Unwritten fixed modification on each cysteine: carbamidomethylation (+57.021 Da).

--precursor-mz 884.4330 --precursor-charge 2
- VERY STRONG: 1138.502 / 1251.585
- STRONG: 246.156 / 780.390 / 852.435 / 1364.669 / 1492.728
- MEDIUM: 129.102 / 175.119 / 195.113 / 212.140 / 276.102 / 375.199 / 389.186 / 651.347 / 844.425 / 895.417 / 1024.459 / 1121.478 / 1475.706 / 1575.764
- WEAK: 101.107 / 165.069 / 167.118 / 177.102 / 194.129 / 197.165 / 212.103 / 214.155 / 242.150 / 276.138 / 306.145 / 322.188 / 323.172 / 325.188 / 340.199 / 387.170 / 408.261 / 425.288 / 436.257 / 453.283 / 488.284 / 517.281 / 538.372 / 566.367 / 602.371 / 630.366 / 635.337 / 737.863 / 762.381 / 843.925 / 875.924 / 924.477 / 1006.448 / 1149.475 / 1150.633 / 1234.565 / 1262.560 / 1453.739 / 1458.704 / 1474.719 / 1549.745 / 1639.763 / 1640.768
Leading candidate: KM[Oxidation]QLLNEDEYIEAR, 0.99
PTMs: oxidation on M2
Monoisotopic mass: 1766.8509 Da
Precursor error: +0.3 ppm
Intensity explained: 82%
Order not shown by the fragments: none
What each peak is: {"y9": 1138.502, "y10": 1251.585, "precursor-CH4SO^2": 852.435, "y11": 1364.669, "y12": 1492.728, "y6": 780.390, "y2": 246.156, "y8": 1024.459, "y7": 895.417, "y13-CH4SO": 1575.764, "y12-NH3": 1475.706, "b2-CH4SO": 212.140, "y5": 651.347, "y1": 175.119, "y3": 375.199, "y9-NH3": 1121.478, "internal M[Oxidation]QL": 389.186, "internal M[Oxidation]Q": 276.102, "b4-CH4SO": 453.283, "b3-CH4SO": 340.199, "b2": 276.138, "y4": 488.284, "y12-H2O": 1474.719, "b5-CH4SO": 566.367, "y8-H2O": 1006.448, "y10-NH3": 1234.565, "y13 iso1": 1640.768, "precursor-NH3^2": 875.924, "b4": 517.281, "internal QL": 242.150, "b5": 630.366, "a1": 101.107, "b12-CH4SO": 1458.704, "internal QL-CO": 214.155, "y12-H2O^2": 737.863, "y13": 1639.763, "a5": 602.371, "b3-NH3": 387.170, "b8-CH4SO": 924.477, "y6-H2O": 762.381}

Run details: The sample originates from Borreliella burgdorferi. Sample details: run type: fraction series; strain: B31-5A4; extract: total proteome, high pH reversed-phase fractionation; fraction: fraction 11.